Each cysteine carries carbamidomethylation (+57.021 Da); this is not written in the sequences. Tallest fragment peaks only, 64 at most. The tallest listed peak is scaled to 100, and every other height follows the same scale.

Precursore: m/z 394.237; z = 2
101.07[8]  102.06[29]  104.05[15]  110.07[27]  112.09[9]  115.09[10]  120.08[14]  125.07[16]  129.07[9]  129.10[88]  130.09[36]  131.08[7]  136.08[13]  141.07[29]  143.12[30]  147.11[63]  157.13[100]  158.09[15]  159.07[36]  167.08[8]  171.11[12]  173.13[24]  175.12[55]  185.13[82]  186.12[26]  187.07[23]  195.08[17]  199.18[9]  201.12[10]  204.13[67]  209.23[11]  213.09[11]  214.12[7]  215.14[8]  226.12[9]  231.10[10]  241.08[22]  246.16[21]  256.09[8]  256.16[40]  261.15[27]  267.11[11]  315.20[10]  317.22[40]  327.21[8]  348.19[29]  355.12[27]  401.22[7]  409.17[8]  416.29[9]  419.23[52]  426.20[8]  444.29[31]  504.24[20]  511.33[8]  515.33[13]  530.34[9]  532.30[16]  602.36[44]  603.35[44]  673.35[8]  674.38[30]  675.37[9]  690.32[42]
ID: LAAIASNK [0.99]
PTMs: none | Intensity explained: 40% | Cleavages seen: 7 of 7 | Taxon: Rattus norvegicus | Observed mass: 786.459 Da | Order not shown by the fragments: none
Peaks accounted for:
101.07[8](?)  102.06[29](?)  104.05[15](?)  110.07[27](?)  112.09[9](?)  115.09[10](?)  120.08[14](?)  125.07[16](?)  129.07[9](?)  129.10[88](y1-H2O)  130.09[36](y1-NH3)  131.08[7](?)  136.08[13](?)  141.07[29](?)  143.12[30](?)  147.11[63](y1)  157.13[100](a2)  158.09[15](?)  159.07[36](?)  167.08[8](?)  171.11[12](?)  173.13[24](?)  175.12[55](?)  185.13[82](b2)  186.12[26](?)  187.07[23](?)  195.08[17](?)  199.18[9](?)  201.12[10](?)  204.13[67](?)  209.23[11](?)  213.09[11](?)  214.12[7](?)  215.14[8](?)  226.12[9](?)  231.10[10](?)  241.08[22](?)  246.16[21](?)  256.09[8](?)  256.16[40](b3)  261.15[27](y2)  267.11[11](?)  315.20[10](?)  317.22[40](?)  327.21[8](int(AAIA))  348.19[29](y3)  355.12[27](?)  401.22[7](y4-H2O)  409.17[8](?)  416.29[9](?)  419.23[52](y4)  426.20[8](?)  444.29[31](?)  504.24[20](?)  511.33[8](?)  515.33[13](?)  530.34[9](?)  532.30[16](y5)  602.36[44](?)  603.35[44](y6)  673.35[8](?)  674.38[30](y7)  675.37[9](?)  690.32[42](?)

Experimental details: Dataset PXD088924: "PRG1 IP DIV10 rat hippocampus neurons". organism=Rattus norvegicus. Conditions of this sample: material: primary hippocampal neurons, immunoprecipitate; time: 10 days in vitro. Proteins were subjected to digestion with trypsin. Tandem mass spectra were obtained on Q Exactive HF-X. Multiply charged fragments may be listed at their singly charged m/z, since the data were charge-deconvoluted.